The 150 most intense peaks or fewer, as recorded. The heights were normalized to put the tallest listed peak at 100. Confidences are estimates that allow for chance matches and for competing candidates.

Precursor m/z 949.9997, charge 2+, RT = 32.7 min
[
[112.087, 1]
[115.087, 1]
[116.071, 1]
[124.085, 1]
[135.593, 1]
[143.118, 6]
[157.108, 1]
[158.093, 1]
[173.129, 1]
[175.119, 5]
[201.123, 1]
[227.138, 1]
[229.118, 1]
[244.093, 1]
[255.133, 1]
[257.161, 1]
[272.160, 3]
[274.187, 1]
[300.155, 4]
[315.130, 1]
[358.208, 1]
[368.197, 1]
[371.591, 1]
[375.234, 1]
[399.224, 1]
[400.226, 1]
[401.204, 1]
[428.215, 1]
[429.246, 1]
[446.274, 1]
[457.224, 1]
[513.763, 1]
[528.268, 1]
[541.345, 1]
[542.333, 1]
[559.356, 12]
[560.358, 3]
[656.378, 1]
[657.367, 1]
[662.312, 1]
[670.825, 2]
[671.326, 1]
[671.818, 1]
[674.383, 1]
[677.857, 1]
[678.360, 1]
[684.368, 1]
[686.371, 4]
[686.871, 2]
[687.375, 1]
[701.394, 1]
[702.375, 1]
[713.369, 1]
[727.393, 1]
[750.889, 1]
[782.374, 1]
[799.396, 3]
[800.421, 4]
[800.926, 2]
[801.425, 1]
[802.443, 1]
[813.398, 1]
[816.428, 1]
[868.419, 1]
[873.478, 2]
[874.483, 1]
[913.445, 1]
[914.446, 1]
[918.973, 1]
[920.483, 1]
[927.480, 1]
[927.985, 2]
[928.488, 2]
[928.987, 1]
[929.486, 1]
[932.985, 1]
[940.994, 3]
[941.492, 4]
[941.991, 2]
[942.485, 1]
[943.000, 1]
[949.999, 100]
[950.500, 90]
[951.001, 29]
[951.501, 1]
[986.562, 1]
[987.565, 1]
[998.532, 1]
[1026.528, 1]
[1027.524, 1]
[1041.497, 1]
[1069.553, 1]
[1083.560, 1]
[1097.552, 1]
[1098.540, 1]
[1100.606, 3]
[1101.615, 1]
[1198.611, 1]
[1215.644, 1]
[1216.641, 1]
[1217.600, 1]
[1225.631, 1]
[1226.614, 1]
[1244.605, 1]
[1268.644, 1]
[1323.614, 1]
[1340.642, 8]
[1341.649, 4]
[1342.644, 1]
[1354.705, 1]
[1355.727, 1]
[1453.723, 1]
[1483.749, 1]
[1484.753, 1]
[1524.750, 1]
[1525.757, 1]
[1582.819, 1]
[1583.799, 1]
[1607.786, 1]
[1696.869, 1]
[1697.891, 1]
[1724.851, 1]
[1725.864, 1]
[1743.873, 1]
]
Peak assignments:
175.119 y1 +R
274.187 y2 +V
375.234 y3 +T
446.274 y4 +A
559.356 y5 +L
674.383 y6 +D
802.443 y7 +Q
873.478 y8 +A
986.562 y9 +L
1100.606 y10 +N
1215.644 y11 +D
686.371 y12(2+) +R
750.889 y13(2+) +E
800.421 y14(2+) +V
300.155 b2 +(cam)-LE
399.224 b3 +V
528.268 b4 +E
684.368 b5 +R
799.396 b6 +D
913.445 b7 +N
1026.528 b8 +L
513.763 b8(2+)
1097.552 b9 +A
1225.631 b10 +Q
1340.642 b11 +D
670.825 b11(2+)
1453.723 b12 +L
1524.750 b13 +A
157.108 y1-18
158.093 y1-17
257.161 y2-17
358.208 y3-17
429.246 y4-17
541.345 y5-18
542.333 y5-17
656.378 y6-18
1198.611 y11-17
1354.705 y12-17
677.857 y12-17(2+)
1483.749 y13-17
1582.819 y14-17
782.374 b6-17
1323.614 b11-17
662.312 b11-17(2+)
1607.786 b14-18
143.118 a1
272.160 a2
998.532 a8
940.994 parent-18(2+)
941.492 parent-17(2+)
949.999 parent(2+)
173.129 int(TV-28)
201.123 int(TV)
229.118 int(EV)
244.093 int(QD)
315.130 int(AQD)
401.204 int(DLAT)
428.215 int(LAQD)
112.087 immonium R-17
400.226 b3 13C
560.358 y5 13C
671.326 b11(2+) 13C
678.360 y12-17(2+) 13C
686.871 y12(2+) 13C
687.375 y12(2+) 13C2
800.926 y14(2+) 13C
801.425 y14(2+) 13C2
874.483 y8 13C
914.446 b7 13C
941.991 parent-17(2+) 13C
942.485 parent-17(2+) 13C2
950.500 parent(2+) 13C
951.001 parent(2+) 13C2
951.501 parent(2+) 13C3
987.565 y9 13C
1027.524 b8 13C
1101.615 y10 13C
1216.641 y11 13C
1341.649 b11 13C
1342.644 b11 13C2
1484.753 y13-17 13C
1525.757 b13 13C
Rank 1: (cam)-LEVERDNLAQDLATVR - possible, 50%; or LE(cam)VERDNLAQDLATVR - unlikely, 20%; or something else - unlikely, 30%
The site of the modification is ambiguous.
Measured neutral mass: 1897.985 Da

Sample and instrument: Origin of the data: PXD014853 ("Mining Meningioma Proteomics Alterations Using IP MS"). The biological source of the sample is Homo sapiens. The sample: material: brain tumor tissue lysate; treatment: immunoprecipitation with anti-ANXA2 antibody; extract: ANXA2 immunoprecipitate, SDS-PAGE separated. Cleavage enzyme: trypsin. Spectra were acquired by HCD fragmentation; the instrument was Q Exactive.